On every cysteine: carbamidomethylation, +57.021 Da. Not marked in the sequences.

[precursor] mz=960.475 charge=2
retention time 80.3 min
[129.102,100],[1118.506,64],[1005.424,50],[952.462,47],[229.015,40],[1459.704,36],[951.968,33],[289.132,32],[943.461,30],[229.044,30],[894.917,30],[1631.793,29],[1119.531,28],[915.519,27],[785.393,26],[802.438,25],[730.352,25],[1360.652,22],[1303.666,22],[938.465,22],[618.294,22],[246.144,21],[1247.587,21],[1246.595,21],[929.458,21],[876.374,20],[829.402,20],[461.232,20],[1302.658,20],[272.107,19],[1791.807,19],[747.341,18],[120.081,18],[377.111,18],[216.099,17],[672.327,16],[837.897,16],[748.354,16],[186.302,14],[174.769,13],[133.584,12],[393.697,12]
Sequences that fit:
1. KCSELEEELKNVTNNL 99%
Theoretical neutral mass: 1918.9306 Da
Share of listed intensity explained: 62%
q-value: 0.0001
Species: Homo sapiens
Residues the ladder does not order: S3-L5, T13-N14
Explained peaks:
  1118.506 b9
  1005.424 b8
  952.462 precursor-NH3++ iso1
  1459.704 b12
  951.968 precursor-NH3++
  289.132 b2
  894.917 b15++
  1631.793 y14
  915.519 y8
  802.438 y7
  730.352 b12++
  1360.652 b11
  1303.666 y11 iso1
  618.294 b5
  246.144 y2
  1246.595 b10
  876.374 b7
  829.402 b14-NH3++
  461.232 y4
  1302.658 y11
  272.107 b2-NH3
  1791.807 y15
  747.341 b6
  377.111 int. CSE
  216.099 int. TN
  837.897 b14++

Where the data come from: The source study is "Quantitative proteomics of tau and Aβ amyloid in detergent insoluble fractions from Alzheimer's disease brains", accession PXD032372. Sample source (organism): Homo sapiens. Conditions of this sample: material: frontal cortex; clinical group: Alzheimer's disease. Digestion enzyme: Lys-N. Acquisition: HCD on Orbitrap Eclipse.